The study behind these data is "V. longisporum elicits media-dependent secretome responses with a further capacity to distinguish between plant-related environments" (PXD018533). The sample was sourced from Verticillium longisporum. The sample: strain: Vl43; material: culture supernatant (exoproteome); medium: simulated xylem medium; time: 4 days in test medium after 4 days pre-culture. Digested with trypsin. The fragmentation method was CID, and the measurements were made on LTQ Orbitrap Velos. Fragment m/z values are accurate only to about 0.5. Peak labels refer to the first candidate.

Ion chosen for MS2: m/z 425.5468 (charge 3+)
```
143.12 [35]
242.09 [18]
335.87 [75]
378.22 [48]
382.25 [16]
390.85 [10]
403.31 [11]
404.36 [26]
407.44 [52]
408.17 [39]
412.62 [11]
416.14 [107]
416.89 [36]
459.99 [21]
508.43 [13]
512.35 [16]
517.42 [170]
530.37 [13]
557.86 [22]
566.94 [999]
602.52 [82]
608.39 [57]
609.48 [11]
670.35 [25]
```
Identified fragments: 459.99: y7^2 | 517.42: y8^2 | 566.94: y9^2 | 378.22: y9^3 | 602.52: y10^2 | 143.12: b2 | 557.86: y9-18^2
Ranked matches:
1) AAVDKYDYTTK	99%
Precursor error: -0.4 ppm
Backbone bonds with an ion: 4 of 10
Order taken from the database: K5-K11